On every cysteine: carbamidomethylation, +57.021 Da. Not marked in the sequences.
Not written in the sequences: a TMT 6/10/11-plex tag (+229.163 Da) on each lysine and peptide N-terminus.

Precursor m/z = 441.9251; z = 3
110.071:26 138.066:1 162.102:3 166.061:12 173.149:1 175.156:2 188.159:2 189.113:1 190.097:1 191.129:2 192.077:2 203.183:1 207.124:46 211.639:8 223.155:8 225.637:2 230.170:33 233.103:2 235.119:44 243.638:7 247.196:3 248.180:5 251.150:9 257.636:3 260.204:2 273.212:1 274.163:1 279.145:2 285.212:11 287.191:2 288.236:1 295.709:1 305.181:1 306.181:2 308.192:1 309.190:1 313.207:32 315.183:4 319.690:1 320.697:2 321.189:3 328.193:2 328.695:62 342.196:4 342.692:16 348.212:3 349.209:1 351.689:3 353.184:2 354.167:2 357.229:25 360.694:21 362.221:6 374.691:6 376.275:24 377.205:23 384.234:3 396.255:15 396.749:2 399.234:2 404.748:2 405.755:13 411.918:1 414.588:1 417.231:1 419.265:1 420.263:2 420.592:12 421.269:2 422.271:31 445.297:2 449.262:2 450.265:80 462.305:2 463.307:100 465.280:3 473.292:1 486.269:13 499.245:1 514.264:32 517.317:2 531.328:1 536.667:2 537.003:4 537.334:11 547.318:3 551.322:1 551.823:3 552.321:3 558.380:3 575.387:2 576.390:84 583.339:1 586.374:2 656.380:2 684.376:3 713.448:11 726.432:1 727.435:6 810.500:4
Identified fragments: {"110.071": "imm(H)", "223.155": "y(2)-H2O++", "230.170": "whole tag", "257.636": "b(2)++", "349.209": "a(1)", "357.229": "y(4)++", "374.691": "b(4)++", "376.275": "y(1)", "377.205": "b(1)", "396.749": "y(5)-H2O++", "405.755": "y(5)++", "420.592": "precursor-CH4SO+++", "445.297": "y(2)-H2O", "450.265": "b(2)-CH4SO", "463.307": "y(2)", "465.280": "y(6)-H2O++", "486.269": "a(2)", "514.264": "b(2)", "547.318": "b(3)-CH4SO", "558.380": "y(3)-H2O", "576.390": "y(3)", "684.376": "b(4)-CH4SO", "713.448": "y(4)", "810.500": "y(5)"}
First choice: M(+15.99)HPHLSK, 99%
PTMs: oxidation on M1 | Calculated monoisotopic mass: 1322.7535 Da | Intensity explained: 53% | Backbone bonds with an ion: 6 of 6 | Measured neutral mass: 1322.753 Da | Residues whose order the peaks leave open: none

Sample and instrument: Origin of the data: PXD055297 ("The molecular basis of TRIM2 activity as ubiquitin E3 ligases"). The study's record names Homo sapiens and Mus musculus. Proteolytic enzyme: trypsin. The peptide ions were fragmented by HCD.